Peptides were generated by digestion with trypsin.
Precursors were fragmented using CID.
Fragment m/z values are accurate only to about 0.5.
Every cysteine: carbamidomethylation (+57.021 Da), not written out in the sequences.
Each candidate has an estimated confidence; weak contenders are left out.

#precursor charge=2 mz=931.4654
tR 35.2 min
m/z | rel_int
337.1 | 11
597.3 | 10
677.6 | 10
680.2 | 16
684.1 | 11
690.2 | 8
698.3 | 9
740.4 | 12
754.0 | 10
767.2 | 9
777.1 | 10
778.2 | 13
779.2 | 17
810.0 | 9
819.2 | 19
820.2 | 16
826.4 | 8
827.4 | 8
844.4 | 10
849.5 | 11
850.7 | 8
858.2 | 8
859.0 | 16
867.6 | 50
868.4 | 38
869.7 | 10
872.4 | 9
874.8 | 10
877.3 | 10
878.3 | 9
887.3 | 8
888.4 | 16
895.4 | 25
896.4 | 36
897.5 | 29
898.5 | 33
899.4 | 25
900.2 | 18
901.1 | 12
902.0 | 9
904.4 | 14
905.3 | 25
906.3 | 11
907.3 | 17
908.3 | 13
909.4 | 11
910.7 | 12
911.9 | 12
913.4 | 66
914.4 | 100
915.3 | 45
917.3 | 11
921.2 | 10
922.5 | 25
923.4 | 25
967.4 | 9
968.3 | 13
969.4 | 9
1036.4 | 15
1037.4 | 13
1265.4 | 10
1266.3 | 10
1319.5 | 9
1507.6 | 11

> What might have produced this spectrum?
KPEEITKEEYASFYK 0.99

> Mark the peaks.
337.1: b3-H2O, 597.3: b5, 680.2: b6-H2O, 698.3: b6, 778.2: y6, 826.4: b7, 867.6: y14 2+, 907.3: y7, 908.3: y7 13C, 922.5: p-H2O 2+, 1036.4: y8, 1265.4: y10, 1266.3: y10 13C, 1507.6: y12

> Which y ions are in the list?
y6, y7, y8, y10, y12 and y14.

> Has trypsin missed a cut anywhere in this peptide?
After K7; 1 in total.